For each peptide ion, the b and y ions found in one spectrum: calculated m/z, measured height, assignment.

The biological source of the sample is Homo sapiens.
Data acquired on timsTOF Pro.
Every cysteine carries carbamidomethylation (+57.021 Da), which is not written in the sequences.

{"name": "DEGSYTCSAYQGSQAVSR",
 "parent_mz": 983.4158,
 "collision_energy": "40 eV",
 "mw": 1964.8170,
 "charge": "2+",
 "peaks": [[245.077, 82, "b2"], [262.151, 62, "y2"], [361.219, 83, "y3"], [432.257, 72, "y4"], [552.194, 100, "b5"], [560.315, 83, "y5"], [653.241, 60, "b6"], [704.369, 80, "y7"], [813.272, 58, "b7"], [832.427, 51, "y8"], [900.304, 48, "b8"], [971.341, 51, "b9"], [995.490, 16, "y9"], [1066.528, 32, "y10"], [1153.560, 46, "y11"], [1414.638, 8, "y13"]]}

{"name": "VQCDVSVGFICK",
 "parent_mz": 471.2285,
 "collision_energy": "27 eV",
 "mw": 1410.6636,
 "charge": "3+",
 "peaks": [[307.143, 81, "y2"], [388.165, 100, "b3"], [420.228, 86, "y3"], [455.247, 87, "y8 2+"], [503.192, 69, "b4"], [567.296, 66, "y4"], [624.317, 80, "y5"], [689.292, 69, "b6"], [723.386, 53, "y6"], [810.418, 9, "y7"], [909.486, 83, "y8"]]}

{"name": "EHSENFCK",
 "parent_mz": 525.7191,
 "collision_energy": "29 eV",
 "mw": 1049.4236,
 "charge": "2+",
 "peaks": [[307.143, 36, "y2"], [483.183, 29, "b4"], [568.255, 51, "y4"], [597.226, 32, "b5"], [697.297, 11, "y5"], [784.329, 100, "y6"], [921.388, 32, "y7"]]}

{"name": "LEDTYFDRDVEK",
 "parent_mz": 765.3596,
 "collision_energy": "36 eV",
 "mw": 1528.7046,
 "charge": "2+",
 "peaks": [[358.161, 100, "b3"], [459.209, 93, "b4"], [490.251, 81, "y4"], [646.352, 43, "y5"], [761.379, 38, "y6"], [884.367, 42, "b7"], [908.447, 52, "y7"], [1071.510, 51, "y8"], [1254.564, 6, "b10"]]}

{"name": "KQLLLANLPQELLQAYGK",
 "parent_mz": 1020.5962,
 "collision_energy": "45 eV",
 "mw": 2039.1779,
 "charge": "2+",
 "peaks": [[367.198, 65, "y3"], [370.245, 81, "b3"], [438.235, 45, "y4"], [483.329, 100, "b4"], [566.293, 93, "y5"], [596.413, 95, "b5"], [667.450, 73, "b6"], [679.377, 47, "y6"], [894.577, 52, "b8"], [1146.615, 84, "y10"], [1259.699, 24, "y11"], [1373.742, 50, "y12"]]}

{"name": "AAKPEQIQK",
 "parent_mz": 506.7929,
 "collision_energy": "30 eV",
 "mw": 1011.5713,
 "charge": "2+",
 "peaks": [[497.272, 29, "b5"], [516.314, 32, "y4"], [625.330, 27, "b6"], [645.357, 32, "y5"], [738.414, 19, "b7"], [742.409, 100, "y6"], [866.473, 18, "b8"], [870.504, 34, "y7"], [941.541, 21, "y8"]]}

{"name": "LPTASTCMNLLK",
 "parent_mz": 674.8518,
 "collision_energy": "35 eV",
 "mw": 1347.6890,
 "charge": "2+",
 "peaks": [[618.364, 20, "y5"], [778.395, 100, "y6"], [879.443, 18, "y7"], [1037.512, 35, "y9"], [1089.507, 26, "b10"], [1138.559, 24, "y10"], [1202.591, 22, "b11"], [1235.612, 23, "y11"]]}

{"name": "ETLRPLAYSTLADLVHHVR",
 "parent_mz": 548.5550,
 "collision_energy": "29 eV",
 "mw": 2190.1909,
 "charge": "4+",
 "peaks": [[299.171, 50, "b5 2+"], [324.190, 75, "y5 2+"], [380.732, 52, "y6 2+"], [391.232, 19, "b7 2+"], [411.246, 46, "y3"], [438.246, 69, "y7 2+"], [473.764, 61, "y8 2+"], [500.283, 23, "b4"], [530.307, 83, "y9 2+"], [548.305, 47, "y4"], [580.830, 61, "y10 2+"], [624.346, 60, "y11 2+"], [647.374, 48, "y5"], [705.878, 31, "y12 2+"], [710.420, 27, "b6"], [741.397, 63, "y13 2+"], [760.458, 100, "y6"], [781.457, 61, "b7"], [875.485, 70, "y7"], [944.520, 36, "b8"], [946.522, 37, "y8"], [1031.552, 21, "b9"], [1059.606, 10, "y9"], [1132.600, 39, "b10"]]}

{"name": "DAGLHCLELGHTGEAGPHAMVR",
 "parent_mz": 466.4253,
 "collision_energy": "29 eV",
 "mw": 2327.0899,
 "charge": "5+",
 "peaks": [[274.187, 45, "y2"], [355.692, 55, "y6 2+"], [384.203, 73, "y7 2+"], [405.228, 59, "y3"], [419.721, 76, "y8 2+"], [476.265, 100, "y4"], [494.236, 40, "b5"], [512.753, 62, "y10 2+"], [563.277, 48, "y11 2+"], [613.324, 39, "y5"], [631.807, 33, "y12 2+"], [652.806, 51, "b12 2+"], [660.317, 41, "y13 2+"], [710.377, 46, "y6"], [767.398, 39, "y7"], [781.357, 35, "b15 2+"], [781.381, 26, "y15 2+"], [838.435, 33, "y8"], [962.442, 28, "b19 2+"], [967.478, 33, "y9"], [1024.499, 51, "y10"], [1262.606, 19, "y12"]]}

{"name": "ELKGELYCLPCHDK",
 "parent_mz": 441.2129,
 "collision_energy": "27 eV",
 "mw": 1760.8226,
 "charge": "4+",
 "peaks": [[399.199, 66, "y3"], [428.250, 81, "b4"], [557.293, 24, "b5"], [559.229, 87, "y4"], [656.282, 100, "y5"], [670.377, 72, "b6"], [769.366, 53, "y6"], [929.397, 50, "y7"], [1092.460, 20, "y8"]]}

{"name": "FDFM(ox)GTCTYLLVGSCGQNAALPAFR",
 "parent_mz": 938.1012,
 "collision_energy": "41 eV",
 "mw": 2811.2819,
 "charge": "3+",
 "peaks": [[490.277, 100, "y4"], [557.206, 41, "b4"], [602.798, 61, "y11 2+"], [603.361, 43, "y5"], [674.398, 55, "y6"], [715.276, 31, "b6"], [745.436, 30, "y7"], [859.478, 21, "y8"], [875.306, 15, "b7"], [976.354, 22, "b8"], [987.537, 24, "y9"], [1044.558, 41, "y10"], [1139.417, 41, "b9"], [1202.066, 97, "y22 2+"], [1204.589, 34, "y11"], [1252.501, 6, "b10"], [1348.643, 14, "y13"], [1365.585, 15, "b11"], [1560.795, 17, "y15"]]}

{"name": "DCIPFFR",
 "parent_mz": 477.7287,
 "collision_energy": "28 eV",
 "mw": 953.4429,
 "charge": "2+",
 "peaks": [[276.065, 12, "b2"], [322.187, 13, "y2"], [469.256, 26, "y3"], [566.309, 100, "y4"], [679.393, 24, "y5"], [839.423, 16, "y6"]]}

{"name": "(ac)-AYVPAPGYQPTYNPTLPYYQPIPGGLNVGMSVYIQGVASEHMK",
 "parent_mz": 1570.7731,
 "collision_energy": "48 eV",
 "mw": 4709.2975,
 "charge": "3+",
 "peaks": [[376.187, 58, "b3"], [544.277, 80, "b5"], [858.414, 26, "y8"], [861.414, 30, "b8"], [868.429, 69, "y16 2+"], [989.473, 46, "b9"], [1087.540, 57, "y21 2+"], [1192.609, 34, "y23 2+"], [1256.638, 100, "y24 2+"], [1262.620, 70, "y11"], [1468.228, 39, "y27 2+"]]}

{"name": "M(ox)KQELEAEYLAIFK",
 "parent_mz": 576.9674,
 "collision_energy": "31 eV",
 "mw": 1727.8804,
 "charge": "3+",
 "peaks": [[294.181, 82, "y2"], [404.196, 32, "b3"], [407.265, 48, "y3"], [478.302, 100, "y4"], [533.239, 49, "b4"], [591.386, 65, "y5"], [646.323, 97, "b5"], [727.382, 22, "y12 2+"], [754.450, 51, "y6"], [775.365, 65, "b6"], [846.403, 35, "b7"], [883.492, 44, "y7"], [954.529, 26, "y8"], [975.445, 60, "b8"], [1083.572, 49, "y9"]]}